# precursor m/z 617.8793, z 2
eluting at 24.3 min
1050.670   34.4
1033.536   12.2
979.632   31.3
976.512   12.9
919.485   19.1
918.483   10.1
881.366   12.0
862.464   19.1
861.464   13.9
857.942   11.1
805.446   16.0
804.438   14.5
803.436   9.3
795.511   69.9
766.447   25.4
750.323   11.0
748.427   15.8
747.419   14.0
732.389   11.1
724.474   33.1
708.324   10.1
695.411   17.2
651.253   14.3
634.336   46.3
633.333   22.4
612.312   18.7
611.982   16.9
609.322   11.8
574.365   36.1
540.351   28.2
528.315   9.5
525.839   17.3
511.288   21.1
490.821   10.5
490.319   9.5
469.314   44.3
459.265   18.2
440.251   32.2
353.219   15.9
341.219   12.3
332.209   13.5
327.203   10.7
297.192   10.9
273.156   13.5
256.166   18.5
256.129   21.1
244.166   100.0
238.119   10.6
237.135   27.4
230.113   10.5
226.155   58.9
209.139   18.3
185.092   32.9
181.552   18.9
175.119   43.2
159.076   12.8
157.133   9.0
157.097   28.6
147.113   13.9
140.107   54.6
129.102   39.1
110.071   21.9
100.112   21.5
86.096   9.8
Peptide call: SPAK(prop)AK(prop)APKPK (confidence 90%)
Modifications: propionylation on K4 and propionylation on K6; Calculated monoisotopic mass: 1233.7445 Da; Bond coverage: 9 of 10; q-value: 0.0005; Protein: Histone H1.3 (H1-3, P16402); Species: Homo sapiens; Neutral mass: 1233.744 Da; Order not shown by the fragments: P8-K9
Peaks accounted for: 147.113: y1 | 244.166: y2 | 469.314: y4 | 540.351: y5 | 724.474: y6 | 795.511: y7 | 979.632: y8 | 490.319: y8²⁺ | 1050.670: y9 | 525.839: y9²⁺ | 574.365: y10²⁺ | 185.092: b2 | 256.129: b3 | 440.251: b4 | 511.288: b5 | 695.411: b6 | 766.447: b7 | 129.102: y1-H2O | 226.155: y2-H2O | 238.119: b3-H2O | 157.097: a2 | 256.166: int. AK(prop) | 297.192: int. APK | 327.203: int. AK(prop)A | 353.219: int. PAK(prop) | 490.821: y8²⁺+i

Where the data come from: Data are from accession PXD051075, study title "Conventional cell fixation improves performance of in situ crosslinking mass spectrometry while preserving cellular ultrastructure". Species in the dataset: Escherichia coli and Homo sapiens. Sample conditions: strain: A549; material: cells; treatment: 4% formaldehyde fixation; dose: 1 mM labeling reagent; time: 30 min labeling; medium: Ham's F-12K with 10% FBS. The proteins underwent trypsin digestion. Recorded with HCD fragmentation (instrument: Orbitrap Eclipse).